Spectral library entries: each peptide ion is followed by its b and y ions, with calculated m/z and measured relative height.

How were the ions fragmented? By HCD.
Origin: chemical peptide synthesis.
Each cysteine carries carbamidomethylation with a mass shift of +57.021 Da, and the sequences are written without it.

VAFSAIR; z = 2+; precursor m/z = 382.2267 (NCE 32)
pk 171.113 26 = b2+
pk 175.119 31 = y1+
pk 288.203 5 = y2+
pk 359.240 18 = y3+
pk 446.272 58 = y4+
pk 593.341 100 = y5+
pk 664.378 66 = y6+

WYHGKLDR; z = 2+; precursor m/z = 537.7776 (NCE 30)
pk 175.119 22 = y1+
pk 290.146 1 = y2+
pk 350.150 4 = b2+
pk 363.206 100 = y6++
pk 403.230 4 = y3+
pk 444.738 21 = y7++
pk 487.209 16 = b3+
pk 531.325 6 = y4+
pk 544.230 1 = b4+
pk 588.346 45 = y5+
pk 672.325 1 = b5+
pk 725.405 48 = y6+
pk 888.469 8 = y7+
pk 900.436 5 = b7+

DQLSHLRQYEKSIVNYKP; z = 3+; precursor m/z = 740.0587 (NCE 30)
pk 116.071 54 = y1+
pk 244.093 50 = b2+
pk 244.166 14 = y2+
pk 357.177 7 = b3+
pk 425.730 7 = b7++
pk 581.268 7 = b5+
pk 635.812 8 = b10++
pk 694.352 7 = b6+
pk 699.860 18 = b11++
pk 743.376 16 = b12++
pk 799.918 10 = b13++
pk 849.452 31 = b14++
pk 850.453 21 = b7+
pk 906.474 49 = b15++
pk 931.500 25 = y15++
pk 988.005 100 = b16++
pk 1052.053 30 = b17++

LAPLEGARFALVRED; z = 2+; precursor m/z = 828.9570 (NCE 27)
pk 185.128 9 = b2+
pk 419.188 12 = y3+
pk 524.308 9 = b5+
pk 567.307 89 = y10++
pk 631.341 6 = y5+
pk 697.917 42 = b13++
pk 736.896 53 = y13++
pk 762.438 100 = b14++
pk 808.468 16 = b8+
pk 849.446 11 = y7+
pk 1026.573 6 = b10+
pk 1238.726 6 = b12+

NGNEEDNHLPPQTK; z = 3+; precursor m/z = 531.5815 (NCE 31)
pk 147.113 6 = y1+
pk 172.072 9 = b2+
pk 248.160 9 = y2+
pk 285.666 6 = y5++
pk 286.115 2 = b3+
pk 376.219 2 = y3+
pk 410.737 4 = y7++
pk 415.157 1 = b4+
pk 467.759 7 = y8++
pk 473.272 19 = y4+
pk 525.272 11 = y9++
pk 570.325 100 = y5+
pk 589.794 10 = y10++
pk 609.263 2 = b11++
pk 654.315 11 = y11++
pk 683.409 12 = y6+
pk 711.336 7 = y12++
pk 739.847 10 = y13++
pk 820.468 1 = y7+
pk 910.329 3 = b8+
pk 1049.537 2 = y9+

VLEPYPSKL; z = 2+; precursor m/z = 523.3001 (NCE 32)
pk 132.102 2 = y1+
pk 213.160 65 = b2+
pk 222.644 1 = y4++
pk 260.197 13 = y2+
pk 304.176 1 = y5++
pk 342.202 8 = b3+
pk 347.229 8 = y3+
pk 352.703 10 = y6++
pk 439.255 1 = b4+
pk 444.282 100 = y4+
pk 607.345 16 = y5+
pk 704.398 56 = y6+
pk 833.440 15 = y7+
pk 946.524 7 = y8+

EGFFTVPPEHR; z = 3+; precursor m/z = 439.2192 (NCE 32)
pk 156.593 1 = y2++
pk 175.119 11 = y1+
pk 187.071 4 = b2+
pk 269.640 15 = y4++
pk 312.178 19 = y2+
pk 318.167 100 = y5++
pk 334.140 4 = b3+
pk 367.701 2 = y6++
pk 441.220 6 = y3+
pk 481.208 1 = b4+
pk 491.759 1 = y8++
pk 538.273 67 = y4+
pk 582.256 1 = b5+
pk 635.326 66 = y5+
pk 734.394 4 = y6+
pk 835.442 2 = y7+

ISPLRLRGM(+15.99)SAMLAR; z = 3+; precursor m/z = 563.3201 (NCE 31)
pk 175.119 100 = y1+
pk 201.123 44 = b2+
pk 246.156 15 = y2+
pk 359.240 4 = y3+
pk 418.777 15 = b7++
pk 447.288 3 = b8++
pk 490.281 11 = y4+
pk 561.318 35 = y5+
pk 564.321 19 = b10++
pk 599.840 6 = b11++
pk 639.350 8 = y11++
pk 648.350 13 = y6+
pk 665.360 13 = b12++
pk 721.902 22 = b13++
pk 744.419 9 = y13++
pk 757.421 39 = b14++
pk 852.407 5 = y8+

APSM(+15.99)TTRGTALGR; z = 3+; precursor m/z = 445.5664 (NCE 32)
pk 169.097 8 = b2+
pk 175.119 7 = y1+
pk 232.140 2 = y2+
pk 256.129 1 = b3+
pk 345.224 2 = y3+
pk 365.720 3 = y7++
pk 416.243 9 = y8++
pk 460.219 1 = b9++
pk 466.767 21 = y9++
pk 517.309 1 = y5+
pk 540.285 18 = y10++
pk 574.331 7 = y6+
pk 583.801 100 = y11++
pk 632.327 19 = y12++

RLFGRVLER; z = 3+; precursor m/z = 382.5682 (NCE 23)
pk 175.119 52 = y1+
pk 304.162 14 = y2+
pk 315.695 50 = b5++
pk 365.222 8 = y6++
pk 365.230 8 = b6++
pk 417.246 28 = y3+
pk 421.772 10 = b7++
pk 438.756 11 = y7++
pk 486.293 100 = b8++
pk 495.298 78 = y8++
pk 516.314 37 = y4+